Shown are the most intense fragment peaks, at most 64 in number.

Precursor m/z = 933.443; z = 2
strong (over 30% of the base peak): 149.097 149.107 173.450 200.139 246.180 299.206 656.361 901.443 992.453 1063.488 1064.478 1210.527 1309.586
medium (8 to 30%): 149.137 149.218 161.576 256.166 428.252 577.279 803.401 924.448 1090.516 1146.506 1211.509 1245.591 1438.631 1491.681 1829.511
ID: AKVEEVM(+15.99)ASEQASDEVK [0.99]
Modifications: oxidation on M7
Elemental formula: C76H128N20O32S
Calculated monoisotopic mass: 1864.8724 Da
Bonds covered: 11 of 16
Source protein: Pyruvate:ferredoxin oxidoreductase (nifJ, A0A3E2VL12)
Residues: 899-915
Protein's organism: Enterocloster citroniae
Measured neutral mass: 1864.871 Da
Order not fixed by the main ion series: A1-K2, S9-E10, Q11-A12, S13-D14, V16-K17
What each peak is: 901.443 parent-CH4SO++ | 1063.488 y10 | 1210.527 y11 | 992.453 y9 | 1309.586 y12 | 656.361 b6 | 200.139 b2 | 299.206 b3 | 246.180 y2 | 577.279 y5 | 1245.591 y12-CH4SO | 428.252 b4 | 924.448 parent-H2O++ | 1438.631 y13 | 1491.681 b14 | 1090.516 b10 | 803.401 b7

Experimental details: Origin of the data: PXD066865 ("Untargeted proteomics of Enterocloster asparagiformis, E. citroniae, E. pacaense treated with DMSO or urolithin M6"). Recorded for this sample: material: cell lysate; treatment: vehicle (DMSO); time: 4 h. The proteins had been digested by trypsin. For these measurements the instrument was Orbitrap Fusion.